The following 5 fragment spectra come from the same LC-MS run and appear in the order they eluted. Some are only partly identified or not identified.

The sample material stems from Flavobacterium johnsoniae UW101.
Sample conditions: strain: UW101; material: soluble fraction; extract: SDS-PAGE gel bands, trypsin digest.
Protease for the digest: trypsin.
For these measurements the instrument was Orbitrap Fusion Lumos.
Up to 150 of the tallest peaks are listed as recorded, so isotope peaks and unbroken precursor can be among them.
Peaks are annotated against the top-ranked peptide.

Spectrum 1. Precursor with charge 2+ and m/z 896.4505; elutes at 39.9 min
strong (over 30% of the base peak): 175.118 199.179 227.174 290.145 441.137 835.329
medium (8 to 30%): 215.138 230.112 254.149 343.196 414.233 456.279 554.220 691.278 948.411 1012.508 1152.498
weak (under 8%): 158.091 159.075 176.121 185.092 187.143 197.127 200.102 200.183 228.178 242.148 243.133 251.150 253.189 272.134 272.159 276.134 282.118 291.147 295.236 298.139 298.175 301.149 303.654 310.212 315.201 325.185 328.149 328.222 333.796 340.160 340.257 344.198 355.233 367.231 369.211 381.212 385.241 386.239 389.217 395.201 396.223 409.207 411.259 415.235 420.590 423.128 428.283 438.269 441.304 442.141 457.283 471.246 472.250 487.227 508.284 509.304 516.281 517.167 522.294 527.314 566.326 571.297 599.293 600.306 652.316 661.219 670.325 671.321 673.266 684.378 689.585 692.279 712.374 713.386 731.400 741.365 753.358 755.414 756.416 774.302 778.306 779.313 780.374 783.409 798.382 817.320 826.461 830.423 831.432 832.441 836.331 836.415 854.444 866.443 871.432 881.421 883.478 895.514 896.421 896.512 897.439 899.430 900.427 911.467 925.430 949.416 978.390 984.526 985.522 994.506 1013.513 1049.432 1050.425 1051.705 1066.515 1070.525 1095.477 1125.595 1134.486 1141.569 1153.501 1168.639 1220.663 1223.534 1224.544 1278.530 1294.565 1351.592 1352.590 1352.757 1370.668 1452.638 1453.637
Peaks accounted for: 175.118 = y(1), 290.145 = y(2), 441.137 = y(3), 554.220 = y(4), 691.278 = y(5), 778.306 = y(6), 835.329 = y(7), 948.411 = y(8), 1095.477 = y(9), 1152.498 = y(10), 1223.534 = y(11), 1294.565 = y(12), 1351.592 = y(13), 1452.638 = y(14), 227.174 = b(2), 340.257 = b(3), 441.304 = b(4), 158.091 = y(1)-NH3, 272.134 = y(2)-H2O, 423.128 = y(3)-H2O, 673.266 = y(5)-H2O, 817.320 = y(7)-H2O, 1134.486 = y(10)-H2O, 1220.663 = b(13)-H2O, 199.179 = a(2), 159.075 = int. TG, 187.143 = int. IT-CO, 197.127 = int. IT-H2O, 200.102 = int. GAA, 215.138 = int. IT, 230.112 = int. TGA, 251.150 = int. HL, 254.149 = int. ITG-H2O, 272.159 = int. ITG, 276.134 = int. AGF, 282.118 = int. GSH, 301.149 = int. TGAA, 310.212 = int. LIT-H2O, 328.222 = int. LIT, 343.196 = int. ITGA, 385.241 = int. LITG, 389.217 = int. AGFL, 395.201 = int. LGSH, 517.167 = int. HLC(triox)D, 176.121 = y(1) iso1, 200.183 = a(2) iso1, 228.178 = b(2) iso1, 291.147 = y(2) iso1, 344.198 = int. ITGA iso1, 442.141 = y(3) iso1, 692.279 = y(5) iso1, 779.313 = y(6) iso1, 836.331 = y(7) iso1, 949.416 = y(8) iso1, 1153.501 = y(10) iso1, 1224.544 = y(11) iso1, 1352.590 = y(13) iso1, 1453.637 = y(14) iso1
Rank 1: ILITGAAGFLGSHLC(triox)DR [0.90]

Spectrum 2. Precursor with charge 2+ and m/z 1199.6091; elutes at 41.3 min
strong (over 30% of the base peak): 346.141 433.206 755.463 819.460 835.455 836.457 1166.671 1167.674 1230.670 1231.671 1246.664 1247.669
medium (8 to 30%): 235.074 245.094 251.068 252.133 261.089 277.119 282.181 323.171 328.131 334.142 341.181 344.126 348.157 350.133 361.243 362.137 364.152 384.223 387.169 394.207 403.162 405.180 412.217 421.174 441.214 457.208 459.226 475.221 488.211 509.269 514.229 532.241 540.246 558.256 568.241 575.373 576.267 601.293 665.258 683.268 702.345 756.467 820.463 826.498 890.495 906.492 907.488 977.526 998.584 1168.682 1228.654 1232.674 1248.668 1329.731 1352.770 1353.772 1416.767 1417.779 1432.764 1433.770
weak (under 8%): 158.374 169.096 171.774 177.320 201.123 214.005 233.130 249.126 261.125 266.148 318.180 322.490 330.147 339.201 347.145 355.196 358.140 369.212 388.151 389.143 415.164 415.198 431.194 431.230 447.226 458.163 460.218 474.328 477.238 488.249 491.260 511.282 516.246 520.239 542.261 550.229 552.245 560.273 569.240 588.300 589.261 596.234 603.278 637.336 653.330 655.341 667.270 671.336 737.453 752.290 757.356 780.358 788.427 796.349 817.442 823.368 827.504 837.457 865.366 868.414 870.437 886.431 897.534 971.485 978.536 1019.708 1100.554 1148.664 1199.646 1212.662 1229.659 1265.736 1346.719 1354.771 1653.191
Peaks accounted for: 361.243 = y(3), 474.328 = y(4), 575.373 = y(5), 819.460 = y(7), 890.495 = y(8), 1230.670 = y(12), 1329.731 = y(13), 1416.767 = y(14), 201.123 = b(2), 364.152 = b(3), 477.238 = b(4), 796.349 = b(7), 755.463 = y(7)-CH4SO, 826.498 = y(8)-CH4SO, 897.534 = y(9)-CH4SO, 998.584 = y(10)-CH4SO, 1166.671 = y(12)-CH4SO, 1212.662 = y(12)-H2O, 1265.736 = y(13)-CH4SO, 1352.770 = y(14)-CH4SO, 346.141 = b(3)-H2O, 459.226 = b(4)-H2O, 516.246 = b(5)-H2O, 865.366 = b(8)-H2O, 318.180 = int. LGF, 334.142 = int. M(diox)LG, 341.181 = int. PATA, 350.133 = int. FDS, 355.196 = int. SVPA, 369.212 = int. VPAT, 387.169 = int. AAPM(ox), 412.217 = int. PATAA, 421.174 = int. SM(diox)LG, 433.206 = int. LGFD, 509.269 = int. PATAAP, 560.273 = int. PM(ox)TIT, 347.145 = b(3)-H2O iso1, 756.467 = y(7)-CH4SO iso1, 820.463 = y(7) iso1, 827.504 = y(8)-CH4SO iso1, 1167.674 = y(12)-CH4SO iso1, 1168.682 = y(12)-CH4SO iso2, 1231.671 = y(12) iso1, 1232.674 = y(12) iso2, 1353.772 = y(14)-CH4SO iso1, 1354.771 = y(14)-CH4SO iso2, 1417.779 = y(14) iso1
Rank 1: ISM(diox)LGFDSVSVPATAAPM(ox)TITLK [0.40]

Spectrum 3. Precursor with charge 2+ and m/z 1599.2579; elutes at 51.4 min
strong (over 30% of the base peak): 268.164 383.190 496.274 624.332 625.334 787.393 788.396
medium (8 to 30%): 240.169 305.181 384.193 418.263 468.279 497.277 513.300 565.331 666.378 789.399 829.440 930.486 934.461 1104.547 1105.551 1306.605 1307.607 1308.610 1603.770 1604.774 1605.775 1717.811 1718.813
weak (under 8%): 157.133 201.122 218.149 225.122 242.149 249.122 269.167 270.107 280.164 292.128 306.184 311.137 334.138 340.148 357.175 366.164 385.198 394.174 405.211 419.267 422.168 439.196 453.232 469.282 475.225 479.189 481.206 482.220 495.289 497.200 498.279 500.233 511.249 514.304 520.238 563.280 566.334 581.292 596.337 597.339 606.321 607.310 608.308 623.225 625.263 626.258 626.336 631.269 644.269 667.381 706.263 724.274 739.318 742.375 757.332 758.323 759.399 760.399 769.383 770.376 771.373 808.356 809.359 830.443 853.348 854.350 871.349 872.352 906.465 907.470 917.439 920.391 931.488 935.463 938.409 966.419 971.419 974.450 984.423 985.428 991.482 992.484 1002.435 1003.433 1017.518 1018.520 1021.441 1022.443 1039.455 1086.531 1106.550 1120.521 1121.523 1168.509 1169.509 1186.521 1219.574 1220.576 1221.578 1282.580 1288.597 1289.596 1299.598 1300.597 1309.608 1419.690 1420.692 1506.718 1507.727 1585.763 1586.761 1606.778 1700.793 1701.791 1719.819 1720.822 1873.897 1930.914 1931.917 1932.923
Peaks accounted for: 218.149 = y(2), 305.181 = y(3), 418.263 = y(4), 565.331 = y(5), 666.378 = y(6), 829.440 = y(7), 930.486 = y(8), 1017.518 = y(9), 1104.547 = y(10), 1219.574 = y(11), 1306.605 = y(12), 1419.690 = y(13), 1506.718 = y(14), 1603.770 = y(15), 1717.811 = y(16), 1873.897 = y(18), 1930.914 = y(19), 268.164 = b(2), 383.190 = b(3), 496.274 = b(4), 624.332 = b(5), 787.393 = b(6), 934.461 = b(7), 991.482 = b(8), 1120.521 = b(9), 201.122 = y(2)-NH3, 1086.531 = y(10)-H2O, 1288.597 = y(12)-H2O, 1585.763 = y(15)-H2O, 1700.793 = y(16)-NH3, 366.164 = b(3)-NH3, 606.321 = b(5)-H2O, 607.310 = b(5)-NH3, 769.383 = b(6)-H2O, 917.439 = b(7)-NH3, 974.450 = b(8)-NH3, 240.169 = a(2), 468.279 = a(4), 596.337 = a(5), 759.399 = a(6), 906.465 = a(7), 242.149 = int. LQ, 249.122 = int. TF, 292.128 = int. QY, 311.137 = int. YF, 334.138 = int. FGE, 357.175 = int. QDL, 405.211 = int. LQY, 439.196 = int. QYF, 481.206 = int. FGEF, 497.200 = int. YFGE, 500.233 = int. PSISD, 520.238 = int. DLQY, 269.167 = b(2) iso1, 306.184 = y(3) iso1, 384.193 = b(3) iso1, 385.198 = b(3) iso2, 419.267 = y(4) iso1, 469.282 = a(4) iso1, 497.277 = b(4) iso1, 498.279 = b(4) iso2, 566.334 = y(5) iso1, 597.339 = a(5) iso1, 608.308 = b(5)-NH3 iso1, 625.334 = b(5) iso1, 626.336 = b(5) iso2, 667.381 = y(6) iso1, 760.399 = a(6) iso1, 788.396 = b(6) iso1, 789.399 = b(6) iso2, 830.443 = y(7) iso1, 907.470 = a(7) iso1, 931.488 = y(8) iso1, 935.463 = b(7) iso1, 992.484 = b(8) iso1, 1018.520 = y(9) iso1, 1105.551 = y(10) iso1, 1106.550 = y(10) iso2, 1121.523 = b(9) iso1, 1220.576 = y(11) iso1, 1221.578 = y(11) iso2, 1289.596 = y(12)-H2O iso1, 1307.607 = y(12) iso1, 1308.610 = y(12) iso2, 1309.608 = y(12) iso3, 1420.692 = y(13) iso1, 1507.727 = y(14) iso1, 1586.761 = y(15)-H2O iso1, 1604.774 = y(15) iso1, 1605.775 = y(15) iso2, 1606.778 = y(15) iso3, 1701.791 = y(16)-NH3 iso1, 1718.813 = y(16) iso1, 1719.819 = y(16) iso2, 1720.822 = y(16) iso3, 1931.917 = y(19) iso1, 1932.923 = y(19) iso2
Rank 1: (+26)-IQDLQYFGEFGGVNPSISDSSTYTFLSAK [0.90]

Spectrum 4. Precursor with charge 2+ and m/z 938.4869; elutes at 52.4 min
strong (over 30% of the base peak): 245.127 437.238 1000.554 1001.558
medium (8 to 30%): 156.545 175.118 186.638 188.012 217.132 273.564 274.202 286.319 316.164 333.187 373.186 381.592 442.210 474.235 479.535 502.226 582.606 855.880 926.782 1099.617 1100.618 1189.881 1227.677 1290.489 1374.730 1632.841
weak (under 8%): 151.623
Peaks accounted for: 175.118 = y(1), 333.187 = y(3), 1000.554 = y(9), 1099.617 = y(10), 1227.677 = y(11), 245.127 = b(2), 316.164 = b(3), 373.186 = b(4), 502.226 = b(5), 217.132 = a(2), 474.235 = a(5), 442.210 = int. PC(cam)AL, 1001.558 = y(9) iso1, 1100.618 = y(10) iso1
Rank 1: (+26)-FAAGEFQVPC(cam)ALIIGTR [0.85]

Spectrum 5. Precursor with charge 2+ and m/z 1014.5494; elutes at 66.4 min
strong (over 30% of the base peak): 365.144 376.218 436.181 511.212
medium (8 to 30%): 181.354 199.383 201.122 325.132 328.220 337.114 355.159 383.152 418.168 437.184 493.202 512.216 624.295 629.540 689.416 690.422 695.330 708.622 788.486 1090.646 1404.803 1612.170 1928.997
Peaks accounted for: 376.218 = y(3), 689.416 = y(6), 788.486 = y(7), 1404.803 = y(13), 383.152 = b(4), 511.212 = b(6), 624.295 = b(7), 695.330 = b(8), 365.144 = b(4)-H2O, 436.181 = b(5)-H2O, 493.202 = b(6)-H2O, 355.159 = a(4), 201.122 = int. SL, 328.220 = int. LLT, 437.184 = b(5)-H2O iso1, 512.216 = b(6) iso1, 690.422 = y(6) iso1
Rank 1: (+26)-DGPSAGIAMLTSLVSLLTQK [0.40]